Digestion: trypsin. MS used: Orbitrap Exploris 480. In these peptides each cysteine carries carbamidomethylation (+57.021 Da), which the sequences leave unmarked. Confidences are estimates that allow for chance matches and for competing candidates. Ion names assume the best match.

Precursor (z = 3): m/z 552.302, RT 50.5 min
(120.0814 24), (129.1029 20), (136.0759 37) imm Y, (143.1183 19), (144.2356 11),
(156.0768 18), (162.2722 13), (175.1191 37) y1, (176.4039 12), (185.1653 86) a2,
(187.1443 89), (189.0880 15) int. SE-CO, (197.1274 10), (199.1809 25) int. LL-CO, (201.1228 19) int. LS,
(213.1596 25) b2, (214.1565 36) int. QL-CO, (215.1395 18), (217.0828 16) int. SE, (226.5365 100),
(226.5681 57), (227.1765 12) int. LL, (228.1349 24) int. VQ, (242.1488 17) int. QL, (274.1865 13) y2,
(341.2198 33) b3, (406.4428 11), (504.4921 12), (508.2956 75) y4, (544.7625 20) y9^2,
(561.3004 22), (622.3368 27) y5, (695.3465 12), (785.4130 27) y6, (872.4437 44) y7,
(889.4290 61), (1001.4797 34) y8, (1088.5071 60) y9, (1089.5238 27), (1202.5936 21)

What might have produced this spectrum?
IVQLLSESYNPHVR
Estimated probability: 0.99

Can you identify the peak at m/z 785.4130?
Identity of m/z 785.4130: y6 - the last 6 residues (YNPHVR), charge 1+.

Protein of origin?
26S proteasome regulatory subunit RPN2 (DAEQUDRAFT_681931, A0A165UM69, Daedalea quercina), residues 615 to 628 (not unique: other genes encoding it, 1).

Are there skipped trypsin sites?
Zero.

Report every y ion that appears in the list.
y1, y2, y4, y5, y6, y7, y8 and y9.